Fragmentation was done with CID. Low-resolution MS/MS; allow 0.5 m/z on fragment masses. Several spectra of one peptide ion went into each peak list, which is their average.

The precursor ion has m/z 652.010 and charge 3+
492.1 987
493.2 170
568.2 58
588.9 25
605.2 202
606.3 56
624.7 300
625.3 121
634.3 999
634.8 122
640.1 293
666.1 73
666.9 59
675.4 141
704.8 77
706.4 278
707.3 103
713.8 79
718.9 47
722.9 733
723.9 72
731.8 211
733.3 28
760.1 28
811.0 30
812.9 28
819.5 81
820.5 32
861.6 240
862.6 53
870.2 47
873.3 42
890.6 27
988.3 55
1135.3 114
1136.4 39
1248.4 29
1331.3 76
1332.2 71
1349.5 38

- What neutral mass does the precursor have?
  Result 1953.008 Da; calc: (m/z − 1.00728) × 3.

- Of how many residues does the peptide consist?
  17 amino acid residues.

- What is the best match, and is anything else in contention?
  {"ITTSDELIDFLTLPGYR": "almost certain"}

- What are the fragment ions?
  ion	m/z
y4	492.1
b13-H2O^2	722.9
b11^2	624.7
y6	706.4
y15-H2O^2	861.6
b13^2	731.8
y5	605.2
y4 13C	493.2
b12^2	675.4
b10	1135.3
y6 13C	707.3
y7	819.5
b10^2	568.2
y5 13C	606.3
b9	988.3
y12^2	718.9
y15^2	870.2
b8	873.3
b10 13C	1136.4
b12	1349.5
y7 13C	820.5
b11	1248.4
b7	760.1
b16^2	890.6
y10-H2O^2	588.9